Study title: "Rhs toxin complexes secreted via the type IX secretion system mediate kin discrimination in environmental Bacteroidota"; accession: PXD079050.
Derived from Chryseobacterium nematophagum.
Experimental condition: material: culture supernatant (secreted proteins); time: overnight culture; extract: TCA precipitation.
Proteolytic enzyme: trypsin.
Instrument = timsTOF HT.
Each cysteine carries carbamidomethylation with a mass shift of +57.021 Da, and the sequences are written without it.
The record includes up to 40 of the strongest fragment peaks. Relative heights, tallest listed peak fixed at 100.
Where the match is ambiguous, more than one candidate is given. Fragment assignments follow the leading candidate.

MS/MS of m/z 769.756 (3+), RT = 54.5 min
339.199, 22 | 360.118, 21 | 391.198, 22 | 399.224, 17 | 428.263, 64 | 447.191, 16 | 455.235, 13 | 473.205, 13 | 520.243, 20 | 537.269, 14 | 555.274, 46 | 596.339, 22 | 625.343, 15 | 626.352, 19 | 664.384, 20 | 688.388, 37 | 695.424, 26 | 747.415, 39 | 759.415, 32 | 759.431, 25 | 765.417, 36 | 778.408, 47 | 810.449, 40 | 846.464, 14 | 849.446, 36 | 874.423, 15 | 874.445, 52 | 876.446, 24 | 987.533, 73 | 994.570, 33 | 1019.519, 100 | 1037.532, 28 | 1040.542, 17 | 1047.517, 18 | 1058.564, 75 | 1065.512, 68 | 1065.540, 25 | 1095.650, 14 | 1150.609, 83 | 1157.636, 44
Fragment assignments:
428.263	y4
688.388	y6
759.415	y7
874.445	y8
987.533	y9
1058.564	y10
1157.636	y11
664.384	y13²⁺
555.274	b5
765.417	b7
1037.532	b10
1150.609	b11
695.424	y7-CH4SO
810.449	y8-CH4SO
994.570	y10-CH4SO
1040.542	y10-H2O
537.269	b5-H2O
747.415	b7-H2O
876.446	b8-NH3
1019.519	b10-H2O
399.224	VAID internal
447.191	IDAM(ox) internal
596.339	PLQSGI internal
First choice: QPVTEPLQSGIVAIDAM(ox)IPVGR
ID confidence: 98%
Modified residues: oxidation on M17
Share of listed intensity explained: 70%
Cleavages seen: 11 of 21
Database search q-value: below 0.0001
Organism: Chryseobacterium nematophagum